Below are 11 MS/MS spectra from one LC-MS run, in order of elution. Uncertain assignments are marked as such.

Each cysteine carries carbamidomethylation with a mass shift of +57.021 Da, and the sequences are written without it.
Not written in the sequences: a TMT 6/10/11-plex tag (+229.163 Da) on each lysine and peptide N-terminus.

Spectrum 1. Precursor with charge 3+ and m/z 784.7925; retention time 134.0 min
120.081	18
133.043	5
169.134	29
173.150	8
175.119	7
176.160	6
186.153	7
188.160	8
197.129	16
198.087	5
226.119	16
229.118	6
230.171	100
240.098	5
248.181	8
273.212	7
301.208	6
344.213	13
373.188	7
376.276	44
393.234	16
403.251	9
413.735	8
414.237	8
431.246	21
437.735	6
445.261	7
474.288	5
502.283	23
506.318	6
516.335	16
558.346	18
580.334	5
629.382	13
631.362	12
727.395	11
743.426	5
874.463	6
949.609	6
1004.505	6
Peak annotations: [(230.171, "cleaved tag"), (376.276, "y(1)"), (502.283, "b(3)"), (431.246, "b(2)"), (120.081, "immonium F"), (344.213, "b(1)"), (727.395, "b(5)"), (403.251, "a(2)"), (373.188, "int. PQF"), (874.463, "b(6)"), (949.609, "y(4)"), (474.288, "a(3)")]
Ranking:
- NSAPQFISSIQSEKK selected as M+1 0.99
Mods: only the fixed ones | Chemical formula: C96[13C]12H178N23[15N]3O31 | Share of listed intensity explained: 50% | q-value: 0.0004

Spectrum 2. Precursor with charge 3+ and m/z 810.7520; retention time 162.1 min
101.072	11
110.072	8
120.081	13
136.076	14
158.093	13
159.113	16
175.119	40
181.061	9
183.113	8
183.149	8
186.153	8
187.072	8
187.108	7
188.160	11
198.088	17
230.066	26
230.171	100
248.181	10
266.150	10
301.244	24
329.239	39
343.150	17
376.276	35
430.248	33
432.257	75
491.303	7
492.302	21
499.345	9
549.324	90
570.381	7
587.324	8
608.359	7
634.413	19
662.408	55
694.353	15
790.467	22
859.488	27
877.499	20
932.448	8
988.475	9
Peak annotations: [(230.171, "cleaved tag"), (549.324, "b(3)"), (432.257, "y(4)"), (662.408, "b(4)"), (175.119, "y(1)"), (329.239, "b(1)"), (859.488, "b(6)-H2O"), (301.244, "a(1)"), (790.467, "b(5)"), (492.302, "b(2)"), (877.499, "b(6)"), (634.413, "a(4)"), (159.113, "int. SV-CO"), (694.353, "y(6)"), (136.076, "immonium Y"), (158.093, "y(1)-NH3"), (120.081, "immonium F"), (101.072, "immonium Q"), (187.072, "int. GE"), (932.448, "y(17)-H2O²⁺"), (187.108, "int. SV")]
Ranking:
- VYGLQSVQAGEM(ox)VEFDSGLR 0.90
Mods: oxidation on M12 | Chemical formula: C103[13C]4H169N26[15N]O35S | Mass error: +10.0 ppm | Share of listed intensity explained: 72% | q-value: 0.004

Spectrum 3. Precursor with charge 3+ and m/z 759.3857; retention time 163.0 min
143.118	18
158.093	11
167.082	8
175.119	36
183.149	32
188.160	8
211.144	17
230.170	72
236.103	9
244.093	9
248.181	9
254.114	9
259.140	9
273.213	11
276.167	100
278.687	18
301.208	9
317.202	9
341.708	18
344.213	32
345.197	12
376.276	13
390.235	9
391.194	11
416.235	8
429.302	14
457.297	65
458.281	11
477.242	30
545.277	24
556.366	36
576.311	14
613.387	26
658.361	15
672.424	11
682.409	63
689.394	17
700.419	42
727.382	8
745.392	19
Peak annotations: [(276.167, "y(2)"), (230.170, "cleaved tag"), (457.297, "b(2)"), (682.409, "b(5)-H2O"), (700.419, "b(5)"), (175.119, "y(1)"), (556.366, "b(3)"), (183.149, "int. PL-CO"), (344.213, "b(1)"), (613.387, "b(4)"), (211.144, "int. PL"), (429.302, "a(2)"), (672.424, "a(5)"), (158.093, "y(1)-NH3"), (391.194, "y(3)"), (244.093, "int. DQ"), (259.140, "y(2)-NH3")]
Ranking:
- NLVGSPLAGIDDQEM(ox)VDTR selected as M+1 0.75
- NLVGSPLAGIDDQ(deam)EM(ox)VDTR 0.10

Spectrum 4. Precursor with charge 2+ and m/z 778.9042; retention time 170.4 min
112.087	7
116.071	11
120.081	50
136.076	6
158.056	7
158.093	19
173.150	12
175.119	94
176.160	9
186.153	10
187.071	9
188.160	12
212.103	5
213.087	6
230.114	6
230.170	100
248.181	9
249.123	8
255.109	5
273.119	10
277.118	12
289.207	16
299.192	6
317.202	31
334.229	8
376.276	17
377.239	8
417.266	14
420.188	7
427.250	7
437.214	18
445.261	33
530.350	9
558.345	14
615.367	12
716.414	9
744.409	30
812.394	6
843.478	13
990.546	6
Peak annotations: [(230.170, "cleaved tag"), (175.119, "y(1)"), (120.081, "immonium F"), (445.261, "b(2)"), (317.202, "b(1)"), (744.409, "b(5)"), (158.093, "y(1)-NH3"), (437.214, "y(3)"), (289.207, "a(1)"), (558.345, "b(3)"), (417.266, "a(2)"), (843.478, "b(6)"), (615.367, "b(4)"), (277.118, "int. FE"), (273.119, "y(2)-NH3"), (716.414, "a(5)"), (530.350, "a(3)"), (187.071, "int. GE"), (249.123, "int. FE-CO"), (420.188, "y(3)-NH3"), (427.250, "b(2)-H2O"), (112.087, "immonium R-NH3"), (812.394, "y(6)"), (990.546, "b(7)")]
Ranking:
- SQLGEVFEFDR selected as M+1 0.99
Mods: only the fixed ones | Chemical formula: C67[13C]4H107N16[15N]O22 | Share of listed intensity explained: 79% | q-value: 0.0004

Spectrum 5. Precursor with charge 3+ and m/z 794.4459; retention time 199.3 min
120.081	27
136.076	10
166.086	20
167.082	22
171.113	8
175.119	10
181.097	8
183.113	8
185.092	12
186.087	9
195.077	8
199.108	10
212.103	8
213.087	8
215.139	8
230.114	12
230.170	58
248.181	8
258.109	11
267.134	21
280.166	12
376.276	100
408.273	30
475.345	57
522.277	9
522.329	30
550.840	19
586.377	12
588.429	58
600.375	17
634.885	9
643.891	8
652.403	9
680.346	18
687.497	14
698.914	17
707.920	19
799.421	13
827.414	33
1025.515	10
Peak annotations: [(376.276, "y(1)"), (588.429, "y(3)"), (230.170, "cleaved tag"), (475.345, "y(2)"), (827.414, "b(5)"), (120.081, "immonium F"), (167.082, "int. PS-H2O"), (680.346, "b(4)"), (687.497, "y(4)"), (799.421, "a(5)"), (185.092, "int. PS"), (199.108, "int. PT"), (136.076, "immonium Y"), (1025.515, "b(7)"), (522.277, "b(2)"), (186.087, "int. GQ"), (171.113, "int. PT-CO"), (181.097, "int. PT-H2O")]
Ranking:
- YETGFPTPSLADGQVLVK selected as M+1 0.99
Mods: only the fixed ones | Chemical formula: C104[13C]8H176N22[15N]2O32 | Share of listed intensity explained: 61% | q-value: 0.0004

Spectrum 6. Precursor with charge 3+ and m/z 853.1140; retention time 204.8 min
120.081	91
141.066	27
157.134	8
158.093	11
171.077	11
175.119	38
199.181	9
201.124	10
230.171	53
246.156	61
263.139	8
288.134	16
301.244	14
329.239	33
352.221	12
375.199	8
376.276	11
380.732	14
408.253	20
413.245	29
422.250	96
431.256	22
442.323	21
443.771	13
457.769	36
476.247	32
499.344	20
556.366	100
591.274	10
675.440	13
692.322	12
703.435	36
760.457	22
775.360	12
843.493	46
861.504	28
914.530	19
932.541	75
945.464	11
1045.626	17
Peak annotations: [(556.366, "b(4)"), (120.081, "immonium F"), (932.541, "b(8)"), (246.156, "y(2)"), (230.171, "cleaved tag"), (843.493, "b(7)-H2O"), (175.119, "y(1)"), (703.435, "b(5)"), (329.239, "b(1)"), (476.247, "y(4)"), (861.504, "b(7)"), (760.457, "b(6)"), (442.323, "b(2)"), (499.344, "b(3)"), (914.530, "b(8)-H2O"), (1045.626, "b(9)"), (301.244, "a(1)"), (675.440, "a(5)"), (692.322, "y(6)"), (775.360, "y(7)-CH4SO"), (945.464, "y(9)-CH4SO"), (158.093, "y(1)-NH3"), (201.124, "int. IS"), (591.274, "y(5)"), (375.199, "y(3)")]
Ranking:
- VLGGFGTAIISTSNGLM(ox)TDTEAR selected as M+1 0.99
Mods: oxidation on M17 | Chemical formula: C106[13C]4H183N28[15N]O38S | Share of listed intensity explained: 70% | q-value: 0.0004

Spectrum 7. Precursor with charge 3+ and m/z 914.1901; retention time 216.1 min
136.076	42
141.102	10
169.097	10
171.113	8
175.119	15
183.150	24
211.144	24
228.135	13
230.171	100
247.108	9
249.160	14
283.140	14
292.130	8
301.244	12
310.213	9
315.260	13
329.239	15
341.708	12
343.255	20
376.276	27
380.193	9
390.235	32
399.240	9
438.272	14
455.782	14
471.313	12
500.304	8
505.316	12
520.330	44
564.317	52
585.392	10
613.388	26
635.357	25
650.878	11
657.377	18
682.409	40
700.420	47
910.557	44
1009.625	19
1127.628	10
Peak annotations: [(230.171, "cleaved tag"), (564.317, "y(9)²⁺"), (700.420, "b(5)"), (910.557, "b(7)"), (520.330, "y(3)"), (136.076, "immonium Y"), (682.409, "b(5)-H2O"), (376.276, "y(1)"), (613.388, "b(4)"), (635.357, "y(4)"), (211.144, "int. PL"), (183.150, "int. PL-CO"), (1009.625, "b(8)"), (329.239, "b(1)"), (283.140, "int. PAN"), (438.272, "int. PLVQ"), (228.135, "int. VQ"), (301.244, "a(1)"), (169.097, "int. AP"), (141.102, "int. AP-CO"), (1127.628, "y(9)"), (585.392, "a(4)"), (310.213, "int. PLV"), (380.193, "int. PPAN"), (292.130, "int. QY"), (500.304, "b(3)"), (171.113, "int. GL")]
Ranking:
- VNGLSPLVQYIGAAPPANIDGSK selected as M+1 0.90
Mods: only the fixed ones | Chemical formula: C118[13C]8H205N29[15N]2O36 | Share of listed intensity explained: 78% | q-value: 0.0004

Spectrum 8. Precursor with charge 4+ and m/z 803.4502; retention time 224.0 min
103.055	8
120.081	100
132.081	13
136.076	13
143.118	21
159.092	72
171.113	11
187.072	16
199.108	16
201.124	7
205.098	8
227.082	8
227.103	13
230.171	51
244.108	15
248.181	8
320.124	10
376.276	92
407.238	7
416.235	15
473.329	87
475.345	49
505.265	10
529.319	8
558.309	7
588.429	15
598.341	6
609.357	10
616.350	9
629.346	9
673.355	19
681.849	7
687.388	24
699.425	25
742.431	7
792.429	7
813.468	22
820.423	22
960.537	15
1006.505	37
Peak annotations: [(120.081, "immonium F"), (376.276, "y(1)"), (230.171, "cleaved tag"), (475.345, "y(2)"), (820.423, "b(6)"), (673.355, "b(5)"), (588.429, "y(3)"), (609.357, "b(5)-CH4SO"), (505.265, "b(3)"), (792.429, "a(6)")]
Ranking:
- GM(ox)APAFPPPPAVETPTATVGVASDLLVK selected as M+3 0.60

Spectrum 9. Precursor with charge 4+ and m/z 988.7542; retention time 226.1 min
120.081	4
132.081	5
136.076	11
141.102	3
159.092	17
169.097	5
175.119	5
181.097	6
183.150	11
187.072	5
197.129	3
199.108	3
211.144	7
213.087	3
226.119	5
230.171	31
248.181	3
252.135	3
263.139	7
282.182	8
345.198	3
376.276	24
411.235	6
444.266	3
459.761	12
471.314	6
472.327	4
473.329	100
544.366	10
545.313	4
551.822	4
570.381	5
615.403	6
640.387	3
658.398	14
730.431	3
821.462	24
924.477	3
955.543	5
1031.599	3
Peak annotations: [(473.329, "y(2)"), (230.171, "cleaved tag"), (376.276, "y(1)"), (821.462, "b(5)"), (159.092, "immonium W"), (658.398, "b(4)"), (136.076, "immonium Y"), (183.150, "int. PI-CO"), (544.366, "y(3)"), (282.182, "int. PIA"), (211.144, "int. PI"), (615.403, "y(4)"), (181.097, "int. PT-H2O"), (169.097, "int. AP"), (187.072, "int. DA"), (545.313, "b(3)"), (141.102, "int. AP-CO"), (1031.599, "b(7)"), (345.198, "b(1)"), (730.431, "y(5)"), (199.108, "int. PT"), (444.266, "b(2)"), (640.387, "b(4)-H2O")]
Ranking:
- DVTLYPIALSWSPTAAGAQTDAM(ox)EVEGEADAAPK selected as M+2 0.80
- DVTLYPIALSW(ox)SPTAAGAQTDAMEVEGEADAAPK selected as M+2 0.05

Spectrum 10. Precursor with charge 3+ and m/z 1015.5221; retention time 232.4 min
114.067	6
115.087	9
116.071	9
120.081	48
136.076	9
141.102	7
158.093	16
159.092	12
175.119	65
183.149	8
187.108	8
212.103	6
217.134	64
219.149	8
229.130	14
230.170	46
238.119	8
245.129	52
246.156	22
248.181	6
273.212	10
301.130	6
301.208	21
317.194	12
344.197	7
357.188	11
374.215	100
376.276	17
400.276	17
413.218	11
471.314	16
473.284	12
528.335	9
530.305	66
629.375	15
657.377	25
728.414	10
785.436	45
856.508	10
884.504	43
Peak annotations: [(374.215, "y(4)"), (530.305, "y(6)"), (175.119, "y(1)"), (217.134, "int. PF-CO"), (245.129, "int. PF"), (120.081, "immonium F"), (230.170, "cleaved tag"), (785.436, "b(7)"), (884.504, "b(8)"), (657.377, "b(5)"), (246.156, "y(2)"), (301.208, "b(1)"), (400.276, "b(2)"), (158.093, "y(1)-NH3"), (471.314, "b(3)"), (629.375, "y(7)"), (229.130, "y(2)-NH3"), (473.284, "y(5)"), (317.194, "y(3)"), (357.188, "y(4)-NH3"), (728.414, "b(6)"), (273.212, "a(1)"), (856.508, "a(8)"), (528.335, "b(4)"), (187.108, "int. VS"), (344.197, "int. VPF")]
Ranking:
- AVAGEAGVPFVSASGSEFVEM(ox)FVGVGAAR selected as M+1 0.98
Mods: oxidation on M21 | Chemical formula: C133[13C]4H212N33[15N]O42S | Share of listed intensity explained: 86% | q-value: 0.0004

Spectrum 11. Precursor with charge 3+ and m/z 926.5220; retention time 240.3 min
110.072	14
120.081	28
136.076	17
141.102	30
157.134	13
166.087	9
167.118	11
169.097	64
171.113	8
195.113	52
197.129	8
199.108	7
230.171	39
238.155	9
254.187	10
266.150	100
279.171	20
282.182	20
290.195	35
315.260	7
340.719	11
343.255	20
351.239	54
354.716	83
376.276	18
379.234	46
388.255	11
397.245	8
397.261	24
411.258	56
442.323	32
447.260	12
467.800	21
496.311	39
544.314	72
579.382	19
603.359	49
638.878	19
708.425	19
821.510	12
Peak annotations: [(266.150, "int. APP"), (354.716, "b(4)²⁺"), (544.314, "y(5)"), (169.097, "int. AP"), (411.258, "b(5)²⁺"), (195.113, "int. PP"), (603.359, "b(9)²⁺"), (379.234, "int. PPAI"), (230.171, "cleaved tag"), (496.311, "b(7)²⁺"), (290.195, "b(3)²⁺"), (442.323, "b(2)"), (141.102, "int. AP-CO"), (120.081, "immonium F"), (467.800, "b(6)²⁺"), (343.255, "b(1)"), (282.182, "int. PAI"), (279.171, "y(2)"), (579.382, "b(3)"), (708.425, "b(4)"), (638.878, "b(10)²⁺"), (136.076, "immonium Y"), (110.072, "immonium H"), (821.510, "b(5)"), (447.260, "y(4)"), (167.118, "int. PP-CO"), (166.087, "y(1)"), (171.113, "int. LG"), (315.260, "a(1)"), (199.108, "int. PT")]
Ranking:
- LVHEILGVDALYPTGGLGGAAPPAIF 0.50
- LVHELLGVDALYPTGGLGGAAPPAIF 0.50

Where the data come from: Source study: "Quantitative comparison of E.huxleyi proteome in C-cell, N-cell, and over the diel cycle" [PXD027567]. organism=Emiliania huxleyi. Protein cleavage by trypsin. For these measurements the instrument was Q Exactive HF and fragmentation was done by HCD.